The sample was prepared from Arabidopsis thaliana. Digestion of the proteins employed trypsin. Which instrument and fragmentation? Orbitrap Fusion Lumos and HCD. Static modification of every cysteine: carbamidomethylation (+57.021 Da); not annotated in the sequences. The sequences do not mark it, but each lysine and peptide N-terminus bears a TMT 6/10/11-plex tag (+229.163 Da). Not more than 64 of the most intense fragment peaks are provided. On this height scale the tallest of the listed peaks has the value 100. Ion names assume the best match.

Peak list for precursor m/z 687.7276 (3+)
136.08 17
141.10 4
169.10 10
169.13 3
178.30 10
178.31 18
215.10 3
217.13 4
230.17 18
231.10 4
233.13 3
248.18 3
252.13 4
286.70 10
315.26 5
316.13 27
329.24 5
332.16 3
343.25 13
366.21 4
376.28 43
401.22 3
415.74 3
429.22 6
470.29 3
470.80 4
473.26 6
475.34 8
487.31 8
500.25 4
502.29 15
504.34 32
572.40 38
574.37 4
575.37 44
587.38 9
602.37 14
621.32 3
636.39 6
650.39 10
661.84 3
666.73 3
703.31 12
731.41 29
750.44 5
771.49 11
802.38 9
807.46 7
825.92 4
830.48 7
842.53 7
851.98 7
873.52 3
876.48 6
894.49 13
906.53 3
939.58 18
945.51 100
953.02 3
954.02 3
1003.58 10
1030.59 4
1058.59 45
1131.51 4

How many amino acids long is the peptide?
15 residues long.

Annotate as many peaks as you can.
b7 945.51, b8 1058.59, y3 575.37, y1 376.28, y2 504.34, b5 731.41, internal PAM[Oxidation] 316.13, y7-CH4SO 939.58, cleaved tag 230.17, y7^2 502.29, b4 602.37, y5-CH4SO 771.49, y7 1003.58, internal PA 169.10, y2-NH3 487.31, y6-CH4SO 842.53, b6 830.48, internal LPAM[Oxidation] 429.22, b1 329.24, internal PA-CO 141.10, internal PAM[Oxidation]LA 500.25, a4 574.37, y7-CH4SO^2 13C 470.80, y7-CH4SO^2 470.29, internal VD 215.10, y6 906.53, internal AM[Oxidation]L 332.16

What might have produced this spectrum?
VSSVEVDLPAM[Oxidation]LAQK, 99%
Probably co-isolated: IPFYGSYTESDPVK (3+, m/z 687.70): y2 475.34, y3 572.40, b3 587.38, b4 750.44, b5 807.46, b6 894.49